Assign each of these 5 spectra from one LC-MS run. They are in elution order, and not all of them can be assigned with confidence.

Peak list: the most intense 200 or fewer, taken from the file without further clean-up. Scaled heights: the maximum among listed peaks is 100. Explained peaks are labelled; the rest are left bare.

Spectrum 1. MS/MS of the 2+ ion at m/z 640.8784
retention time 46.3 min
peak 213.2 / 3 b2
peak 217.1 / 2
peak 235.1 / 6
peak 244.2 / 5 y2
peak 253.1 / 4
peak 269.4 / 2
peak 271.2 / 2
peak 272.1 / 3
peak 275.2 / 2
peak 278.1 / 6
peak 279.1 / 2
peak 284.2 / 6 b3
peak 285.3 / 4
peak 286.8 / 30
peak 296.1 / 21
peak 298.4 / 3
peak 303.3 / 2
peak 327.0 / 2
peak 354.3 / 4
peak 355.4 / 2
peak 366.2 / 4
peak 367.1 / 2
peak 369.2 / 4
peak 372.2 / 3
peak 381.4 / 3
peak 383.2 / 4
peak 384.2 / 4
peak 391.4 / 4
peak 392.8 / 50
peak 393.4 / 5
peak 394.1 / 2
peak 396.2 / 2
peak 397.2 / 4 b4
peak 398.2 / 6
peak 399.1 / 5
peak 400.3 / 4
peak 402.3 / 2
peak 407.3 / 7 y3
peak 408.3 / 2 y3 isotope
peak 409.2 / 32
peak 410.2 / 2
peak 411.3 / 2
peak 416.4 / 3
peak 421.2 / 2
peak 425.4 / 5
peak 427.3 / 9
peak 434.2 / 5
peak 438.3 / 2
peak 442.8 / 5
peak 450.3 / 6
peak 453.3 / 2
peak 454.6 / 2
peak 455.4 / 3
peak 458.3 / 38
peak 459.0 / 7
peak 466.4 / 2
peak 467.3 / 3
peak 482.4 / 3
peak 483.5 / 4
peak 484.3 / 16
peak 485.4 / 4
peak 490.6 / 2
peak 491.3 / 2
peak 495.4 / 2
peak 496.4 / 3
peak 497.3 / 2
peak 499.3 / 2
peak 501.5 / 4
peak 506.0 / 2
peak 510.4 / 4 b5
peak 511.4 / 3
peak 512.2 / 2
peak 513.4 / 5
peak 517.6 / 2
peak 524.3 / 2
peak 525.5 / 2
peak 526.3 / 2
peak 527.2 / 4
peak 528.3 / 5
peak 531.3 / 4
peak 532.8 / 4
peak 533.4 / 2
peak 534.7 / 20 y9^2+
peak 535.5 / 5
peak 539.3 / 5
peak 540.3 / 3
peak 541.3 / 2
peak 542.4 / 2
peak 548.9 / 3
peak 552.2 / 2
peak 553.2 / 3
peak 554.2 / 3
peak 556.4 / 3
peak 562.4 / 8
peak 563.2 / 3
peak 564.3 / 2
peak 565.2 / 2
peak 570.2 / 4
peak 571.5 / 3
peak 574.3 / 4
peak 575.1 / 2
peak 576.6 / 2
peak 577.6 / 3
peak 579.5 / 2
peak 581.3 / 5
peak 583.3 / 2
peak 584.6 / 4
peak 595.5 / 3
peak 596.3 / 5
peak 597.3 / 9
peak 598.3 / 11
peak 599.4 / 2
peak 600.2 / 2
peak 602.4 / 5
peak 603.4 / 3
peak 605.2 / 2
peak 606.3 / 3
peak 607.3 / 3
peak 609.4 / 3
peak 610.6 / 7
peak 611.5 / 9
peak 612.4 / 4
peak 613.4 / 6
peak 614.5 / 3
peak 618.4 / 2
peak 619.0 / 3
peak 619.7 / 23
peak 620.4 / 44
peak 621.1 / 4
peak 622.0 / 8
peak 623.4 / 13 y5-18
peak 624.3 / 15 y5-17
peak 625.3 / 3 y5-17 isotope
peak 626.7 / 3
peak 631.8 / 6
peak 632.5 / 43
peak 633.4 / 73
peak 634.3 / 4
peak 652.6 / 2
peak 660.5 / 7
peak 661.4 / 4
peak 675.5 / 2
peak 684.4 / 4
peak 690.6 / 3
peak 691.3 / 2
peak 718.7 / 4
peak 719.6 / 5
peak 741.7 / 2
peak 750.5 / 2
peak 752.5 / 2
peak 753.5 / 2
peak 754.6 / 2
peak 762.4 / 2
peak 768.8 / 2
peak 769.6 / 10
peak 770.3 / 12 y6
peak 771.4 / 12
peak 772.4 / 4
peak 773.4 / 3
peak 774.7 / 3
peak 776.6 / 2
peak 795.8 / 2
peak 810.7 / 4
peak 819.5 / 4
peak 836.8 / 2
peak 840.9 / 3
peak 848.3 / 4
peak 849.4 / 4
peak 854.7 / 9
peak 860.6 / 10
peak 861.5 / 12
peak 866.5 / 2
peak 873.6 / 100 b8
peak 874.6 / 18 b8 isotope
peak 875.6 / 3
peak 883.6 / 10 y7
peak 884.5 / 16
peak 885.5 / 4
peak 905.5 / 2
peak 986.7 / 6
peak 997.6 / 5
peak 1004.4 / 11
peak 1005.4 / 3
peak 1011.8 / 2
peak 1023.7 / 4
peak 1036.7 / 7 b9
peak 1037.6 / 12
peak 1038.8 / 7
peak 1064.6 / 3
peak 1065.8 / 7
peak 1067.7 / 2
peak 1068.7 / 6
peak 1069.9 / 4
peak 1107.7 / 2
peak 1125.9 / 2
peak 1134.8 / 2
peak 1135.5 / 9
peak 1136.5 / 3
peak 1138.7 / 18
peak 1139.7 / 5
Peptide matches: {"LVALIEPHYPK isolated at M+1": 0.90}
PTMs: none
Share of listed intensity explained: 18%

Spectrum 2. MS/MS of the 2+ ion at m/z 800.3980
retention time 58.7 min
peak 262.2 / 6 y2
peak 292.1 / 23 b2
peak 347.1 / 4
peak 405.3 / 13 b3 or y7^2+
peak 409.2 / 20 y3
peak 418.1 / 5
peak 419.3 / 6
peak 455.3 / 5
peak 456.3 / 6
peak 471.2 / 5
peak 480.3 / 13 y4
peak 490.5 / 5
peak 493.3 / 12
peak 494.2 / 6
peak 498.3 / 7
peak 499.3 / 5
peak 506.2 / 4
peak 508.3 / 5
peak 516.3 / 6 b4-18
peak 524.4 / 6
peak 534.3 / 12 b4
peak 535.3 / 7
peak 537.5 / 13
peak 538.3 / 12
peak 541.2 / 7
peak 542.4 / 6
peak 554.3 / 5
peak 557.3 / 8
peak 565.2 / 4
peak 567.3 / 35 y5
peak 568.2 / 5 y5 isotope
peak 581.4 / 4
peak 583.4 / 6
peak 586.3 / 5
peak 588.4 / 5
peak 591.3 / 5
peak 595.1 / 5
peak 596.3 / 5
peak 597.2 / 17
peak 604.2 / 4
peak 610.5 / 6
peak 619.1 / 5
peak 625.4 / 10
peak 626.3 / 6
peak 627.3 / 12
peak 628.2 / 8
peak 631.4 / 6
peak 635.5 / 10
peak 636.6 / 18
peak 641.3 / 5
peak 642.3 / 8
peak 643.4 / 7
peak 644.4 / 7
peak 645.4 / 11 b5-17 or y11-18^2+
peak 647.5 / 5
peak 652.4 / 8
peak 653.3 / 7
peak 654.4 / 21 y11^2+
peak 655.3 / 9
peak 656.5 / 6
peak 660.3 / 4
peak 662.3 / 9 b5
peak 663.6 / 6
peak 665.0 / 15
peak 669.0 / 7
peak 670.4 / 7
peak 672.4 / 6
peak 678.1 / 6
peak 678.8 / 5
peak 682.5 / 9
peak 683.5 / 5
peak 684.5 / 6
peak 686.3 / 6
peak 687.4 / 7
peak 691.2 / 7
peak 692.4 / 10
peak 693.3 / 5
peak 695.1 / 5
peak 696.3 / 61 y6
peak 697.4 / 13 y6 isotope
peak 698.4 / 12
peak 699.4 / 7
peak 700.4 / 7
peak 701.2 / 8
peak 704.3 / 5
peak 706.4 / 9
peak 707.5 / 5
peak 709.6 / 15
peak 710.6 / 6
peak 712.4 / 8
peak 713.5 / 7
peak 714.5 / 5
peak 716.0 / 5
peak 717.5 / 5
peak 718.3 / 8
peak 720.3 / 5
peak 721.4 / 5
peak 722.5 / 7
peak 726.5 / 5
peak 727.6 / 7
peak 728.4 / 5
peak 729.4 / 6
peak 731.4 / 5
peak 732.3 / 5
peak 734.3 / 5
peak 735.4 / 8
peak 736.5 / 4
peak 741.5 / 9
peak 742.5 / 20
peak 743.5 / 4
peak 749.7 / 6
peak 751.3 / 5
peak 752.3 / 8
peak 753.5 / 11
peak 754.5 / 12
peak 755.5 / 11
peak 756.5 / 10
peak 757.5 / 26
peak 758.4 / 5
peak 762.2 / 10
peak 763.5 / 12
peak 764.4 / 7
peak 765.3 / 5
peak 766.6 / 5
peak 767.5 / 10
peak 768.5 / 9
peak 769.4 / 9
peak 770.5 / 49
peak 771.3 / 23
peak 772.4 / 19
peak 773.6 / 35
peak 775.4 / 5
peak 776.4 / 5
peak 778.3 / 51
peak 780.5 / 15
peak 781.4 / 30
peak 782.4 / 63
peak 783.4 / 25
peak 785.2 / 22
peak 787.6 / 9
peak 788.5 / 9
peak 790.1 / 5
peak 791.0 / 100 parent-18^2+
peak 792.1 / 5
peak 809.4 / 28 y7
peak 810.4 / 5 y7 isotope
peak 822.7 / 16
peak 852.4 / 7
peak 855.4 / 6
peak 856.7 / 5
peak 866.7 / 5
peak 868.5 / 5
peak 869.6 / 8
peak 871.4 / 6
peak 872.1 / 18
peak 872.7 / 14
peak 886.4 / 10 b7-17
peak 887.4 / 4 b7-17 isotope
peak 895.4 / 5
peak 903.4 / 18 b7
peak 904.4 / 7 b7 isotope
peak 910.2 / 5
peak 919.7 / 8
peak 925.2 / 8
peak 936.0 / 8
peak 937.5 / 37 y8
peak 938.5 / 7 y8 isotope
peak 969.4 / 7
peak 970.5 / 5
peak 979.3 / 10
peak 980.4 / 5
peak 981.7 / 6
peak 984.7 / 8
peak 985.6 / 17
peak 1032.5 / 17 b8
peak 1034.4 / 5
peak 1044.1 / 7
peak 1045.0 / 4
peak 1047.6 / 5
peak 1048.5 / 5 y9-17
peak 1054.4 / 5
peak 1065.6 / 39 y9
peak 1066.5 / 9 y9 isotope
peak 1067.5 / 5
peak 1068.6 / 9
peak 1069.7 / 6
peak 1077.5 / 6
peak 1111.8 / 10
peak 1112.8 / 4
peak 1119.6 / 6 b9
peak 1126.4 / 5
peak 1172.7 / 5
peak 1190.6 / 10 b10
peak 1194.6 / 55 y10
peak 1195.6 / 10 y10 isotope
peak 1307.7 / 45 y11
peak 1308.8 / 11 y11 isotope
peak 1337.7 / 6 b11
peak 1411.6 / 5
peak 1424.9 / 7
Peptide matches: {"YQIEQQIESAFSR isolated at M+1": 0.99}
PTMs: none
Share of listed intensity explained: 32%

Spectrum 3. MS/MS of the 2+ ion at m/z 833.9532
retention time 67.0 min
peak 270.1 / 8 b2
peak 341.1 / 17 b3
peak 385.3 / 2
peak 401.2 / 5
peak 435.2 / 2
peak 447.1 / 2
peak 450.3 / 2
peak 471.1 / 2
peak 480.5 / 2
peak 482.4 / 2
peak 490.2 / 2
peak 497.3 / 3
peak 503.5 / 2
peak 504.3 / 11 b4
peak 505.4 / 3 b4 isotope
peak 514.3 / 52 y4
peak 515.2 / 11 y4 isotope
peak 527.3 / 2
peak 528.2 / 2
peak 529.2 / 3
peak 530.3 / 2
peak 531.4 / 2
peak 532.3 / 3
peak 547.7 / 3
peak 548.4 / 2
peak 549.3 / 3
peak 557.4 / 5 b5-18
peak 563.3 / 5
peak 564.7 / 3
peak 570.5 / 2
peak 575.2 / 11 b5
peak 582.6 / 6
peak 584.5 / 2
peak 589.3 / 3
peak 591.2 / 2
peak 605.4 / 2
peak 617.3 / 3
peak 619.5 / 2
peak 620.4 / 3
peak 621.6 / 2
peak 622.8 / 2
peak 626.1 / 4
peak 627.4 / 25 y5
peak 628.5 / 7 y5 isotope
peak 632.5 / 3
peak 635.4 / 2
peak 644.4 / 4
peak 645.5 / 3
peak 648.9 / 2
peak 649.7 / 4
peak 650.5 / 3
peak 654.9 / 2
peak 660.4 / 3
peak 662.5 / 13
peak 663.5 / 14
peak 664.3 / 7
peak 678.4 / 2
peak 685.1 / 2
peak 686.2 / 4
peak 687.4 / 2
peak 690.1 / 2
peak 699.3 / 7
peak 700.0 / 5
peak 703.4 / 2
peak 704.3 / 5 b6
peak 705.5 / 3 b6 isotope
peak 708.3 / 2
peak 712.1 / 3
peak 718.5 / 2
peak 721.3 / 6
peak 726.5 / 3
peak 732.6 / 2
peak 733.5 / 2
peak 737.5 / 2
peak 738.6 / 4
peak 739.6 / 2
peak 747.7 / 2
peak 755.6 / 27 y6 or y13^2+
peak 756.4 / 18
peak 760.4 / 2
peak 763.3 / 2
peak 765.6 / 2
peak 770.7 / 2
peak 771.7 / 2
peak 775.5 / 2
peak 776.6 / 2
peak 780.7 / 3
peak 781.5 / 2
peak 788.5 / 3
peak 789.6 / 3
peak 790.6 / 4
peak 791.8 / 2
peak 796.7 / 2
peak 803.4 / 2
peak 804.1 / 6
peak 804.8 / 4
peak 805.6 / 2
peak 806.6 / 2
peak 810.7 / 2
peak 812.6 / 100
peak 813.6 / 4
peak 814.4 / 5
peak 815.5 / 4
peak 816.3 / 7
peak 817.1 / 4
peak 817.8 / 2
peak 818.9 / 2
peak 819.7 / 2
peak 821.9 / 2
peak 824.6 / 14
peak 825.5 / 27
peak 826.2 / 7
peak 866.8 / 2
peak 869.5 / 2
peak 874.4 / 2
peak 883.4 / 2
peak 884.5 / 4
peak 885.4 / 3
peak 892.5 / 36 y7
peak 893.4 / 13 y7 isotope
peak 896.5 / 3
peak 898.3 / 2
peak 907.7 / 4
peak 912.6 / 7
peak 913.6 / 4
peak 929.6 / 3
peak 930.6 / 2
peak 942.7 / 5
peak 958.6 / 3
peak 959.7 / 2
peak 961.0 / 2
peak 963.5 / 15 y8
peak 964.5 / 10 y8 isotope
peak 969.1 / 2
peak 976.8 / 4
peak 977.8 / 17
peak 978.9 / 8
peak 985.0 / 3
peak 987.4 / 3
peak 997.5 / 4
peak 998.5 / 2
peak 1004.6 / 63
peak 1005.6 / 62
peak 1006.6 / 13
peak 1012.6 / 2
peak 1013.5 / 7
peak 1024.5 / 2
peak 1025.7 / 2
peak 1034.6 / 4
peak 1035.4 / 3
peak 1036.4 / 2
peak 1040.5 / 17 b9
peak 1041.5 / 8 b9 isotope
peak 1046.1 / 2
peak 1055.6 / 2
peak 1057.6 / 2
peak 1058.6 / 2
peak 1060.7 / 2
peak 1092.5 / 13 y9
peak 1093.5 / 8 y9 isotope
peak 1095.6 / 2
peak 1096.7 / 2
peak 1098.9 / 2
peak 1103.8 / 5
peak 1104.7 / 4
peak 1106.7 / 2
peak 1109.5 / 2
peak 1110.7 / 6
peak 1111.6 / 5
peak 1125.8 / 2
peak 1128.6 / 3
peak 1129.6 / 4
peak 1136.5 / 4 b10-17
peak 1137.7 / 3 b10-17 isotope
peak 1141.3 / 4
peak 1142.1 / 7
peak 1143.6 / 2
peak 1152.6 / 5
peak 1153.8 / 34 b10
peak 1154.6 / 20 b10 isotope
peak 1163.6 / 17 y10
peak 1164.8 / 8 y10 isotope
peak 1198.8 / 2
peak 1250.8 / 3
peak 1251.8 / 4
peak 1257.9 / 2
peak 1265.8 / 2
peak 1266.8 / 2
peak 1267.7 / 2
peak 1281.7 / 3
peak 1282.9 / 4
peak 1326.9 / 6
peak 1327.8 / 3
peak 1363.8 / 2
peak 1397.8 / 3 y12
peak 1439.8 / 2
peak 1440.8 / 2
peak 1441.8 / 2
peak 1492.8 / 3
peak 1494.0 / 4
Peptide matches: {"(+43.01)-LLAYAEAHQIPIER": 0.70}

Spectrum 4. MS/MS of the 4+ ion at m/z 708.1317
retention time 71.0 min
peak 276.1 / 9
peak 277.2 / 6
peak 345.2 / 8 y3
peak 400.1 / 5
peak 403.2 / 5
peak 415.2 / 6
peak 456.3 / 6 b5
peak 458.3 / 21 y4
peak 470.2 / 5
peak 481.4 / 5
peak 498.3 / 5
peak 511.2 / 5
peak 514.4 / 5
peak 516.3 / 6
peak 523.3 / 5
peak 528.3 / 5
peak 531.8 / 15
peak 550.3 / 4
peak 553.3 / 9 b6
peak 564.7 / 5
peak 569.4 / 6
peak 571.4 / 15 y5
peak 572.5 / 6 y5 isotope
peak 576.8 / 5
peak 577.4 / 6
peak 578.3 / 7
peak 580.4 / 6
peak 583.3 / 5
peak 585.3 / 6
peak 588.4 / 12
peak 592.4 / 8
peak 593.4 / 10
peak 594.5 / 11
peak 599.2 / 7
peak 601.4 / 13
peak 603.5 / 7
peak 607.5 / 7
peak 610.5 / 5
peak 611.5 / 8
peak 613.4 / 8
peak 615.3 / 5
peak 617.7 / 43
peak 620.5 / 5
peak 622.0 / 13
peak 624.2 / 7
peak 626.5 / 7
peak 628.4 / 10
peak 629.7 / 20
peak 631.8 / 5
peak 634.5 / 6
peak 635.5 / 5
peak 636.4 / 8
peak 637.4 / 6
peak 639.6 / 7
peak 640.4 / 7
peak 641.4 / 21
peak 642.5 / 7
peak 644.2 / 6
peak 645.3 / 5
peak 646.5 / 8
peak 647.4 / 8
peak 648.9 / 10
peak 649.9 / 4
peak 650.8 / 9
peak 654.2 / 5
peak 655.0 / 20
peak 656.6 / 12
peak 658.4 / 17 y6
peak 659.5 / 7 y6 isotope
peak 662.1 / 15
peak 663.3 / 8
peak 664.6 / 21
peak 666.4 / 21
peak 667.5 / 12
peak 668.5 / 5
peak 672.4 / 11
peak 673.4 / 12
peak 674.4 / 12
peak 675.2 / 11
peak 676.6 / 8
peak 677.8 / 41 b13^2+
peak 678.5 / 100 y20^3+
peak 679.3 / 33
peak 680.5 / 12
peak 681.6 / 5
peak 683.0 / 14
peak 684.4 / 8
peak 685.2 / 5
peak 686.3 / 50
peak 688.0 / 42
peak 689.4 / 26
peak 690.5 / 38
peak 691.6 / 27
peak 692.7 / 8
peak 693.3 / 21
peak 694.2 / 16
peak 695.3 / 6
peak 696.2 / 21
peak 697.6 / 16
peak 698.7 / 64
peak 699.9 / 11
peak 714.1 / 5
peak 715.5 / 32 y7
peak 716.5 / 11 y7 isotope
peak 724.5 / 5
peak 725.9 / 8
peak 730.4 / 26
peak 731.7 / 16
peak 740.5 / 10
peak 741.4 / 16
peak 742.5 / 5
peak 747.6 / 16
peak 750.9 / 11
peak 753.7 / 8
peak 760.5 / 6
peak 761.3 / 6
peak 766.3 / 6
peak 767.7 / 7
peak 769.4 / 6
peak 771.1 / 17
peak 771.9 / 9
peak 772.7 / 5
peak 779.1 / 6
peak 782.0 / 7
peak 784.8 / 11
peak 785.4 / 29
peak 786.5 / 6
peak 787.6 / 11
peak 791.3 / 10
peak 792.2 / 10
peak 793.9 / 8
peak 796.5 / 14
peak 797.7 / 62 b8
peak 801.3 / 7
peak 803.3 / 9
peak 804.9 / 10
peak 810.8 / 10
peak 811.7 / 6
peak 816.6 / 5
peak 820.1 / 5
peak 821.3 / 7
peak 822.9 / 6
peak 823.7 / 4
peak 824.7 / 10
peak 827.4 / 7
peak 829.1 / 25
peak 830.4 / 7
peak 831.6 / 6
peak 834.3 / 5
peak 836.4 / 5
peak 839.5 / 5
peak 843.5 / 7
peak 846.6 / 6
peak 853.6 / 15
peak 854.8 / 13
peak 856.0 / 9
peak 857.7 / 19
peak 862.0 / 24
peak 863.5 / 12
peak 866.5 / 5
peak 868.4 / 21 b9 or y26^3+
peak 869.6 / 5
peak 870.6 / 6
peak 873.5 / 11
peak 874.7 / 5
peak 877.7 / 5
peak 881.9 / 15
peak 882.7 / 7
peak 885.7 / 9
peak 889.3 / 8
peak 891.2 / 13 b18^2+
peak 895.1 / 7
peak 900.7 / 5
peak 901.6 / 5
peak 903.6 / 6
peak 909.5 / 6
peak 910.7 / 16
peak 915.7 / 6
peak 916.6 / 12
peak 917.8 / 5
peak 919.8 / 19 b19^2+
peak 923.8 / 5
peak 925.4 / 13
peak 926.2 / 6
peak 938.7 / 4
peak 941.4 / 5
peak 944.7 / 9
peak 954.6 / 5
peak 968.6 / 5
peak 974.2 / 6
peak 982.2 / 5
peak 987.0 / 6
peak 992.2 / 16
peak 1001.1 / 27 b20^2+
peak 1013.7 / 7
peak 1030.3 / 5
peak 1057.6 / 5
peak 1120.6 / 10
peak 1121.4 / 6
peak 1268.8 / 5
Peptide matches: {"LLTAGPFPAVDRDDPGSAGYLGSLIVAR isolated at M+1": 0.99}
PTMs: none
Share of listed intensity explained: 18%

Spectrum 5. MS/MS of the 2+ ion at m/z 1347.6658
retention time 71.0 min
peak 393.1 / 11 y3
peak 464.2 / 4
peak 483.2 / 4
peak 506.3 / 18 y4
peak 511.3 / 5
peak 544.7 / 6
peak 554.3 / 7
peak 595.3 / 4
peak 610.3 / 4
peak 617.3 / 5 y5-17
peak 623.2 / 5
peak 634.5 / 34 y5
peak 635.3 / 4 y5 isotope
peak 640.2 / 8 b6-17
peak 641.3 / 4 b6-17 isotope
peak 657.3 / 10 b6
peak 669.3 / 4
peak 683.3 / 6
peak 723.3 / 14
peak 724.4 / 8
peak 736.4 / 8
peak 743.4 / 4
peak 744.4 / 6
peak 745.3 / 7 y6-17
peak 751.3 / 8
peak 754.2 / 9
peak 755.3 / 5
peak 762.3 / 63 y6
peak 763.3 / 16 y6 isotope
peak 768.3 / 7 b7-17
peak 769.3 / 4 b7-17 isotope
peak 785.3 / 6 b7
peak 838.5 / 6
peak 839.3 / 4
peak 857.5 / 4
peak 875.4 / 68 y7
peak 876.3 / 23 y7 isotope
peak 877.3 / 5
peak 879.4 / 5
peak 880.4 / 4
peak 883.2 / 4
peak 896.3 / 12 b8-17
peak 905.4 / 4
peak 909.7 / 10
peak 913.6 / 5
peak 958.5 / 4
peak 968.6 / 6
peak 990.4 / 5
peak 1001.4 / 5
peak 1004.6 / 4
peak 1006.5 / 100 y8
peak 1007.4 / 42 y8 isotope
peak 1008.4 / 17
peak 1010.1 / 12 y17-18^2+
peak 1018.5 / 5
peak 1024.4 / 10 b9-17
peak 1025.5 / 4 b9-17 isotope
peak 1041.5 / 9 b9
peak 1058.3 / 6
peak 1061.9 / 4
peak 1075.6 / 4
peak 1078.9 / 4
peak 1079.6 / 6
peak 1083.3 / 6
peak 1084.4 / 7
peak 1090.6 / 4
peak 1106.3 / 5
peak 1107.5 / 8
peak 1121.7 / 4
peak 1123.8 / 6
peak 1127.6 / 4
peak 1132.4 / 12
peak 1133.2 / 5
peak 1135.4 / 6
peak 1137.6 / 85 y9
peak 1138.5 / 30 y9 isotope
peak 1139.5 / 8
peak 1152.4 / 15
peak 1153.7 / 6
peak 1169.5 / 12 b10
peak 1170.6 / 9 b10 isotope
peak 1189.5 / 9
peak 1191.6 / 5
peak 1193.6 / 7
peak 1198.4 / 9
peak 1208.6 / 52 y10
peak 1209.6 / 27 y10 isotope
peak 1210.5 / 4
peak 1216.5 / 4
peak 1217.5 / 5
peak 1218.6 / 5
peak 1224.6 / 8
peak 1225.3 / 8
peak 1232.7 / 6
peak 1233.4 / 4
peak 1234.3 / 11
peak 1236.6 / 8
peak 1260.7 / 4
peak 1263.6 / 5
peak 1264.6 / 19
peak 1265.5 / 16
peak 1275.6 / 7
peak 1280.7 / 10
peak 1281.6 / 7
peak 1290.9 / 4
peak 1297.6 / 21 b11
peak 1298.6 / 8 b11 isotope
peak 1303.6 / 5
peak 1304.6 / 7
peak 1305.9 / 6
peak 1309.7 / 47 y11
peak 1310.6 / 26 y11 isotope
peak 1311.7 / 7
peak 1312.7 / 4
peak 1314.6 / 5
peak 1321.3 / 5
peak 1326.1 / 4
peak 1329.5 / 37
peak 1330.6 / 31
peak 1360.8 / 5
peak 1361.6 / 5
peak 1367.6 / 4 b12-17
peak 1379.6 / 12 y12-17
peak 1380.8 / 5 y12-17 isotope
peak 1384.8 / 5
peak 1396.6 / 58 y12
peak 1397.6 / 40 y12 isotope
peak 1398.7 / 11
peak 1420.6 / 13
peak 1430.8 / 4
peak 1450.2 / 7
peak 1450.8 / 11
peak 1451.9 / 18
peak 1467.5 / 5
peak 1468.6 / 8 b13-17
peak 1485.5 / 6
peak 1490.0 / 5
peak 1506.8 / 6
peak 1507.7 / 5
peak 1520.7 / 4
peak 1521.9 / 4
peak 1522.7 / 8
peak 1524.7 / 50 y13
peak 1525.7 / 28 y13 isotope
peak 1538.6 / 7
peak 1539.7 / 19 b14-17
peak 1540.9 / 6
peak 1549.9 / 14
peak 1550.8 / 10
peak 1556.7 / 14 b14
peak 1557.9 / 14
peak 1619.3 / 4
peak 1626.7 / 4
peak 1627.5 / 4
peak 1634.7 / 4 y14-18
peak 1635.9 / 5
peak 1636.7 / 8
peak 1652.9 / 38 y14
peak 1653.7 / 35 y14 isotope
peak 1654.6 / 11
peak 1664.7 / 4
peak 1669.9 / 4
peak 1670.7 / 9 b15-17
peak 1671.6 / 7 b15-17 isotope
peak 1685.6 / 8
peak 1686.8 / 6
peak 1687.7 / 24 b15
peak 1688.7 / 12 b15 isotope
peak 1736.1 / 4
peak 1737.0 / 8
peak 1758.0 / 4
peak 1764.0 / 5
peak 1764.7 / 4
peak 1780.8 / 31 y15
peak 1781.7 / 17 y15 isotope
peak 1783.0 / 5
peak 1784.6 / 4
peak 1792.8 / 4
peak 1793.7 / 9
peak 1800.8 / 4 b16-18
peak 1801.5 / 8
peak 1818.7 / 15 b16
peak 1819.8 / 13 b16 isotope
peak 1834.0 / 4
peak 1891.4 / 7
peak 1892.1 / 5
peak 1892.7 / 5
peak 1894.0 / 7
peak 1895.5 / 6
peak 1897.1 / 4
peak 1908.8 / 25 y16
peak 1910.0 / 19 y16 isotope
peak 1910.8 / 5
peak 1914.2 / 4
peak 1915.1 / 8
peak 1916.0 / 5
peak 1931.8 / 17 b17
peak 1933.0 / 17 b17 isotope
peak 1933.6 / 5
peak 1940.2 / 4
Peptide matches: {"NLAMNLQQQQQSTAMMLQQLSMR isolated at M+1": 0.85, "NLAMNLQQQQ(+0.98)QSTAMMLQQLSMR": 0.05, "NLAMNLQQQQQ(+0.98)STAMMLQQLSMR": 0.05}
PTMs: none
Share of listed intensity explained: 58%

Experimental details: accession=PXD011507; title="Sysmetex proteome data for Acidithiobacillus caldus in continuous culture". In terms of species, the sample is from Acidithiobacillus caldus. Reference proteome of the acidophilic sulfur-oxidising bacterium Acidithiobacillus caldus grown axenically in continuous culture, part of a biomining project studying planktonic and biofilm cells of single and mixed acidophile cultures on chalcopyrite. Acetone-precipitated proteins dissolved in urea/thiourea, reduced with DTT, alkylated with iodoacetamide, digested with LysC then trypsin, desalted on STAGE tips; nano-LC with a 180 min gradient, Orbitrap MS/MS, positive mode, data-dependent acquisition. The sample was digested using trypsin. Acquired on LTQ Orbitrap Elite with CID. MS2 resolution: low (0.5 m/z tolerance).